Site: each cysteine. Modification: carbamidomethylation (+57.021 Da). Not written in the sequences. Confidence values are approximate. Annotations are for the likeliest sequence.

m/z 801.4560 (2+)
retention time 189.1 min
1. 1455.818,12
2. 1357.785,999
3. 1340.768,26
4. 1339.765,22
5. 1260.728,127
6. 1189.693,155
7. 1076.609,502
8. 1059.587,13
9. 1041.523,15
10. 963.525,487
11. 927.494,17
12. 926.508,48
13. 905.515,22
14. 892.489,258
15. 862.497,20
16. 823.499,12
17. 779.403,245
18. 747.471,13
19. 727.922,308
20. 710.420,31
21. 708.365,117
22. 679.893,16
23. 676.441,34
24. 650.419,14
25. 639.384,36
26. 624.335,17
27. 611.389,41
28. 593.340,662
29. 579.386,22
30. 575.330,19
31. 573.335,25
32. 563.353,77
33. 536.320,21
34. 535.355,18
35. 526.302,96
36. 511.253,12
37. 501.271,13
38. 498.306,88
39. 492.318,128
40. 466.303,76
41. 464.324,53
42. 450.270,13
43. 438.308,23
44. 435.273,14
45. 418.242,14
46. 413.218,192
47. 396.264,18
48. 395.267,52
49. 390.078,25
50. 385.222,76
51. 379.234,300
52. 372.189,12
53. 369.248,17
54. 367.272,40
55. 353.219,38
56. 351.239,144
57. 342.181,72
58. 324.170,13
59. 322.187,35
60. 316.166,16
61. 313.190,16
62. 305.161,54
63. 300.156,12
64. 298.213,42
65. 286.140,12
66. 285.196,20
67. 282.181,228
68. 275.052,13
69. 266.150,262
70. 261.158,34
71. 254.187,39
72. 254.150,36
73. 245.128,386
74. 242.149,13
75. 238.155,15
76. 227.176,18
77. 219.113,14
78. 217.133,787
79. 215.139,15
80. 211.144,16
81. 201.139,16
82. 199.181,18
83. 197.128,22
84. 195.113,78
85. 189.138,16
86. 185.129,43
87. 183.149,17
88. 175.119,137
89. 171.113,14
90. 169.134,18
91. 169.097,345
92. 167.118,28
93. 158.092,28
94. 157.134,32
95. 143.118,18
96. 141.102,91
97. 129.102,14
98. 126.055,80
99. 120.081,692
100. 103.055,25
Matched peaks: [(175.119, "y1 +R"), (322.187, "y2 +F"), (435.273, "y3 +I"), (536.320, "y4 +T"), (593.340, "y5 +G"), (708.365, "y6 +D"), (779.403, "y7 +A"), (892.489, "y8 +L"), (963.525, "y9 +A"), (1076.609, "y10 +L"), (1189.693, "y11 +I"), (1260.728, "y12 +A"), (1357.785, "y13 +P"), (727.922, "y14²⁺ +P"), (245.128, "b2 +FP"), (342.181, "b3 +P"), (413.218, "b4 +A"), (526.302, "b5 +I"), (639.384, "b6 +L"), (710.420, "b7 +A"), (823.499, "b8 +L"), (158.092, "y1-NH3"), (305.161, "y2-NH3"), (418.242, "y3-NH3"), (575.330, "y5-H2O"), (1059.587, "y10-NH3"), (1339.765, "y13-H2O"), (1340.768, "y13-NH3"), (324.170, "b3-H2O"), (217.133, "a2"), (385.222, "a4"), (498.306, "a5"), (611.389, "a6"), (141.102, "internal PA-CO"), (157.134, "internal AI-CO"), (167.118, "internal PP-CO"), (169.097, "internal PA"), (185.129, "internal AI"), (195.113, "internal PP"), (197.128, "internal TI-H2O"), (199.181, "internal IL-CO"), (215.139, "internal TI"), (227.176, "internal IL"), (261.158, "internal IF"), (266.150, "internal PPA"), (282.181, "internal PAI"), (298.213, "internal AIL"), (300.156, "internal LAD"), (369.248, "internal AILA"), (379.234, "internal PPAI"), (395.267, "internal PAIL"), (466.303, "internal PAILA"), (492.318, "internal PPAIL"), (563.353, "internal PPAILA"), (579.386, "internal PAILAL"), (120.081, "Imm-F")]
Best match: FPPAILALADGTIFR (99%)
Precursor mass error: -0.2 ppm
Backbone bonds with an ion: 14 of 14
Source protein: Carbamoyl phosphate synthase small chain (carA, A0ABR4R9T1)
Protein positions: 13-27
Neutral mass: 1600.897 Da

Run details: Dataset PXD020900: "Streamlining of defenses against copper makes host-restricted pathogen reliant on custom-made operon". The sample comes from Bordetella bronchiseptica. The sample: material: cells; medium: Stainer-Scholte medium. Proteolysis: trypsin. MS instrument: Q Exactive.